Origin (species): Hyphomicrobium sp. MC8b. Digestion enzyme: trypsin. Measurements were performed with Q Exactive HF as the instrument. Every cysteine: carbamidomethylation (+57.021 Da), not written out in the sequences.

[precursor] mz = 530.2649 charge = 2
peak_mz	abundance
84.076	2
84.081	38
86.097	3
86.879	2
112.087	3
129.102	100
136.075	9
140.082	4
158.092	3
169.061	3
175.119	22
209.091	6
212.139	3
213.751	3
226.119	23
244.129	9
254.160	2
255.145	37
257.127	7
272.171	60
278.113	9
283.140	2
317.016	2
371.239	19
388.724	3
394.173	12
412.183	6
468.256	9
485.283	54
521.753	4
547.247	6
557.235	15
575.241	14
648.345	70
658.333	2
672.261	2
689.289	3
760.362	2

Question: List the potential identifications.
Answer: [-17.0265]-QGDKYNVPR (confident, 99%)

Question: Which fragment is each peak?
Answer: 175.119 = y(1); 272.171 = y(2); 371.239 = y(3); 485.283 = y(4); 648.345 = y(5); 388.724 = y(6) 2+; 169.061 = b(2); 412.183 = b(4); 575.241 = b(5); 689.289 = b(6); 158.092 = y(1)-NH3; 254.160 = y(2)-H2O; 255.145 = y(2)-NH3; 468.256 = y(4)-NH3; 394.173 = b(4)-H2O; 557.235 = b(5)-H2O; 672.261 = b(6)-NH3; 547.247 = a(5); 521.753 = p-NH3 2+; 244.129 = internal-DK; 278.113 = internal-YN; 84.081 = imm. K-NH3; 112.087 = imm. R-NH3; 136.075 = imm. Y

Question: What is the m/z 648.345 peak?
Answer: The annotation at m/z 648.345 is y(5), which stands for the last 5 residues (YNVPR), charge 1+.

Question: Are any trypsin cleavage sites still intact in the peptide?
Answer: 1 found, after K4.

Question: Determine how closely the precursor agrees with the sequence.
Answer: The calculated m/z comes out at 530.2645, for an error of +0.7 ppm.

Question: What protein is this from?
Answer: Elongation factor G (fusA, A0A1I7NCV8, Hyphomicrobium facile), residues 127 to 135 (not unique: other genes encoding it, 1).